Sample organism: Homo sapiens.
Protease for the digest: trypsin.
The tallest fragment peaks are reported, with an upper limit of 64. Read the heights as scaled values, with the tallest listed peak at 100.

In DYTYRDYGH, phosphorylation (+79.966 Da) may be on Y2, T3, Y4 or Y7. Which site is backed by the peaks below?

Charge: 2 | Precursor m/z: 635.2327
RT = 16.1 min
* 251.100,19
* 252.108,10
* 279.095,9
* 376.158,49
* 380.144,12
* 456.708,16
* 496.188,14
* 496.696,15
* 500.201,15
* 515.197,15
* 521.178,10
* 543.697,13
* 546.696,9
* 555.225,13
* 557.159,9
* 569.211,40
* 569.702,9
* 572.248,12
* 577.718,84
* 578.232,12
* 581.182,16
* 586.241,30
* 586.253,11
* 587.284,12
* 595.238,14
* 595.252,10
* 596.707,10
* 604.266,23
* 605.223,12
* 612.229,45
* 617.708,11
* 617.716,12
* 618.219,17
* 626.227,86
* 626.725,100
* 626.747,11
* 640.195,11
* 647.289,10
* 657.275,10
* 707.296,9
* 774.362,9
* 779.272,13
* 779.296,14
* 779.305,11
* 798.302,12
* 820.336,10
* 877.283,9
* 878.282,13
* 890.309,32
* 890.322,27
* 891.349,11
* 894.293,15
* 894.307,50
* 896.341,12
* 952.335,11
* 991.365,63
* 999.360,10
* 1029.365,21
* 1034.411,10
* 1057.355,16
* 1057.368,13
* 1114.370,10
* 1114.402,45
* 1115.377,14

The ion evidence from b_3 at 380.144 and y_6 at 890.322 matches a modified Y4 and not a modification on T3. y_7²⁺ at 496.188, y_6 at 890.322 and y_7 at 991.365 can be explained by Y4 but not by Y2. The evidence from y_3 at 376.158, b_5 at 779.272 and b_6 at 894.307 fits Y4 and not Y7. The site is Y4: DYTY(+79.97)RDYGH.

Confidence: near certain, 99%
Fragment ions:
- 251.100: a_2
- 279.095: b_2
- 376.158: y_3
- 380.144: b_3
- 496.188: y_7²⁺
- 569.211: y_8-NH3²⁺
- 577.718: y_8²⁺
- 586.241: precursor-H3PO4²⁺
- 626.227: precursor-H2O²⁺
- 626.725: precursor-NH3²⁺
- 647.289: y_5
- 779.272: b_5
- 877.283: b_6-NH3
- 890.322: y_6
- 894.307: b_6
- 991.365: y_7
- 1029.365: a_7
- 1057.368: b_7
- 1114.402: b_8